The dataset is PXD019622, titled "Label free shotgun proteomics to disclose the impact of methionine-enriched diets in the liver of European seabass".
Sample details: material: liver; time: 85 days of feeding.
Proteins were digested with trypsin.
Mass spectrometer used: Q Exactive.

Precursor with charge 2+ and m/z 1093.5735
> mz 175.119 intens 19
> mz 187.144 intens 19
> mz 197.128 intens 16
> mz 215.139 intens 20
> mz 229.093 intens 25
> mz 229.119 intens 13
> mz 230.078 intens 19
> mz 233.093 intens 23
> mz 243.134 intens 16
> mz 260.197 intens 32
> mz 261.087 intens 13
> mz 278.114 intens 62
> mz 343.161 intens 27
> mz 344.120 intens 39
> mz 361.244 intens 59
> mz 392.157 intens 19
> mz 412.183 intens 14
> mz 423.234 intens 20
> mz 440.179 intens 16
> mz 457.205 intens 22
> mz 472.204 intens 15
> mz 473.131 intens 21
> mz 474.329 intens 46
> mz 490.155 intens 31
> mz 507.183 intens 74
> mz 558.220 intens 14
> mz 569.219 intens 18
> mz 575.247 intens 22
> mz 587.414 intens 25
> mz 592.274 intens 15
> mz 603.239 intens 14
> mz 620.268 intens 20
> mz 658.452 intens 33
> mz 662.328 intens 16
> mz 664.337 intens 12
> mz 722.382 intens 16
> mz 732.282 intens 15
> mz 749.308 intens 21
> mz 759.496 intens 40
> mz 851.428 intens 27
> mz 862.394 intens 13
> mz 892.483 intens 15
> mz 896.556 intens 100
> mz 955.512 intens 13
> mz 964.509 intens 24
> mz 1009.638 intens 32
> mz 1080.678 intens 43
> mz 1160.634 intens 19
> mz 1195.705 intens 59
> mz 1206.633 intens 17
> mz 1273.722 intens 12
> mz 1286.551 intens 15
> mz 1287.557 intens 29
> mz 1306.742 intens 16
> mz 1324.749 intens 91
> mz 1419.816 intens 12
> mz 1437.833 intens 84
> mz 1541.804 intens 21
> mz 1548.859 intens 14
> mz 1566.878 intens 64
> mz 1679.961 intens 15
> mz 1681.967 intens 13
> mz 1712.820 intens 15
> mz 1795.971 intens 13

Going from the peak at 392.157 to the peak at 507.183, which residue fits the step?
The spacing of 115.026 matches aspartate (D), whose residue mass is 115.027.

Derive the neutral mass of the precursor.
Neutral mass: 2185.132 Da; formula: (m/z − 1.00728) × 2.

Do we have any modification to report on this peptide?
No, there is none to report.

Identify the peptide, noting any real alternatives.
YNNDLELEDAIHTAILTLK
Certainty: almost certain, 99%

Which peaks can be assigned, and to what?
int(LT-CO) (187.144); int(LT-H2O) (197.128); int(LT) (215.139); int(NN) (229.093); int(DL) (229.119); int(ND) (230.078); int(LE) (243.134); y(2) (260.197); b(2)-NH3 (261.087); b(2) (278.114); int(NDL) (343.161); int(NND) (344.120); y(3) (361.244); b(3) (392.157); int(AIHT) (423.234); int(NNDL) (457.205); int(NDLE) (472.204); y(4) (474.329); b(4)-NH3 (490.155); b(4) (507.183); y(5) (587.414); a(5) (592.274); b(5)-NH3 (603.239); b(5) (620.268); y(6) (658.452); b(6)-NH3 (732.282); b(6) (749.308); y(7) (759.496); b(7) (862.394); y(8) (896.556); y(9) (1009.638); y(10) (1080.678); y(11) (1195.705); y(12)-H2O (1306.742); y(12) (1324.749); y(13)-H2O (1419.816); y(13) (1437.833); y(14)-H2O (1548.859); y(14) (1566.878); y(15) (1679.961); b(15) (1712.820)

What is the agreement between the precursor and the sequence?
Computed m/z 1093.5706, giving +2.6 ppm error.

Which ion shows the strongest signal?
The peak at m/z 896.556 is the ion y(8), which here means the last 8 residues (HTAILTLK), charge 1+.